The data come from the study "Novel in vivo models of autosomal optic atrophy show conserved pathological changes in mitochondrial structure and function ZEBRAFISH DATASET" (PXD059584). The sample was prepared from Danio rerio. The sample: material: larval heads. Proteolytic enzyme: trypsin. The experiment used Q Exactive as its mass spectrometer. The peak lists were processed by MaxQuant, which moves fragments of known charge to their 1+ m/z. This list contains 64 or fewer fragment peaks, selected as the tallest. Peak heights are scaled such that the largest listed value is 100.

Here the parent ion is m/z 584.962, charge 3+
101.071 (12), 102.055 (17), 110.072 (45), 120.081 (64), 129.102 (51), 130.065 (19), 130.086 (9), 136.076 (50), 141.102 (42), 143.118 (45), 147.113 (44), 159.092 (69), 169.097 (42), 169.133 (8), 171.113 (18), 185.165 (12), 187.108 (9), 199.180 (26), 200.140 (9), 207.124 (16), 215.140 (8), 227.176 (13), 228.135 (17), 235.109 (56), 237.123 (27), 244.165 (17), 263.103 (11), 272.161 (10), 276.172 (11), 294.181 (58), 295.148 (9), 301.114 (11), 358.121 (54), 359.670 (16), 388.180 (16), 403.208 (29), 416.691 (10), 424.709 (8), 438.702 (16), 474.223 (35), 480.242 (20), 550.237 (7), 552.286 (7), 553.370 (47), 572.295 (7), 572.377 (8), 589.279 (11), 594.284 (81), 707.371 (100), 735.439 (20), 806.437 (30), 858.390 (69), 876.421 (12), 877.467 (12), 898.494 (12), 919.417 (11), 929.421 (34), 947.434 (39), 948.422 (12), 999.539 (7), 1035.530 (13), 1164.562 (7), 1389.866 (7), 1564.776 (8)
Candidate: PAPHWEGTAVINGEFK (very high, 99%)
Modifications: none
Matched intensity: 68%
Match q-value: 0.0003
Protein match: thioredoxin-dependent peroxiredoxin (prdx4, A3KP44)
Residues: 73-88
Taxon: Danio rerio
Precursor neutral mass: 1751.864 Da
Fragment ions:
mz,ion
147.11,y1
294.18,y2
480.24,y4
594.28,y5
707.37,y6
806.44,y7
877.47,y8
1035.53,y10
169.10,b2
403.21,b4
589.28,b5
295.15,b5(2+)
359.67,b6(2+)
388.18,b7(2+)
438.70,b8(2+)
947.43,b9
474.22,b9(2+)
129.10,y1-H2O
130.09,y1-NH3
276.17,y2-H2O
858.39,b8-H2O
929.42,b9-H2O
141.10,a2
143.12,internal AV-CO
171.11,internal AV
200.14,internal IN-CO
228.14,internal IN
272.16,internal TAV
301.11,internal NGE
550.24,internal PHWE
102.06,imm(E)
110.07,imm(H)
120.08,imm(F)
159.09,imm(W)